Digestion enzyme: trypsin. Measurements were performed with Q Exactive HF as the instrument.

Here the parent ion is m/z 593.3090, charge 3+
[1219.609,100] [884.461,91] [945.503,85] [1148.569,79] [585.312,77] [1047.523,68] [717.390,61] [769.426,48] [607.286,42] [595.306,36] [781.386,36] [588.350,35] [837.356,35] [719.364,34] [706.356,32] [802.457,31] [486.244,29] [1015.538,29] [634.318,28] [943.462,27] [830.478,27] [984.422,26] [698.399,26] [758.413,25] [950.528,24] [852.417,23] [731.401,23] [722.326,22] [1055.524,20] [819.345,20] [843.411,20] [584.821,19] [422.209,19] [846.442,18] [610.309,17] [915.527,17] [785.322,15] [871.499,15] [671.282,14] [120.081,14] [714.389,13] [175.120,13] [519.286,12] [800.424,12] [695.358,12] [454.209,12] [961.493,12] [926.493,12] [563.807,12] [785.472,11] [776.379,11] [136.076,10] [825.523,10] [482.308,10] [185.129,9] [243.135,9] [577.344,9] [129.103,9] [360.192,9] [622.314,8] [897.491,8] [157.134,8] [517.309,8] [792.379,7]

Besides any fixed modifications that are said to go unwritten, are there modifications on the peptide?
Nope.

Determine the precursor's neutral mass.
Multiplying (m/z − 1.00728) by 3 gives a neutral mass of 1776.905 Da.

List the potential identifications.
LATSSVATYDAIVSHSR
Conf.: confident, 99%
Alternatives: none in contention

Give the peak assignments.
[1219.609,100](y11) [884.461,91](y8) [945.503,85](none) [1148.569,79](y10) [585.312,77](y5) [1047.523,68](y9) [717.390,61](none) [769.426,48](none) [607.286,42](none) [595.306,36](none) [781.386,36](none) [588.350,35](none) [837.356,35](none) [719.364,34](none) [706.356,32](none) [802.457,31](none) [486.244,29](y4) [1015.538,29](none) [634.318,28](none) [943.462,27](none) [830.478,27](none) [984.422,26](none) [698.399,26](y6) [758.413,25](none) [950.528,24](none) [852.417,23](none) [731.401,23](b8) [722.326,22](none) [1055.524,20](none) [819.345,20](none) [843.411,20](none) [584.821,19](none) [422.209,19](none) [846.442,18](none) [610.309,17](y11^2) [915.527,17](none) [785.322,15](none) [871.499,15](none) [671.282,14](none) [120.081,14](none) [714.389,13](none) [175.120,13](y1) [519.286,12](none) [800.424,12](none) [695.358,12](none) [454.209,12](none) [961.493,12](none) [926.493,12](none) [563.807,12](none) [785.472,11](none) [776.379,11](none) [136.076,10](imm Y) [825.523,10](none) [482.308,10](none) [185.129,9](b2) [243.135,9](none) [577.344,9](none) [129.103,9](none) [360.192,9](none) [622.314,8](none) [897.491,8](none) [157.134,8](a2) [517.309,8](none) [792.379,7](none)

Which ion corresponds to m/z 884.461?
At m/z 884.461 the ion is y8, which denotes the last 8 residues (DAIVSHSR), charge 1+.

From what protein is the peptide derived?
Sulfurtransferase (BN1205_107350, B6KR90, Toxoplasma gondii), residues 387 to 403.

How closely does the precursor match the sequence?
The computed m/z is 593.3075; the error is therefore +2.6 ppm.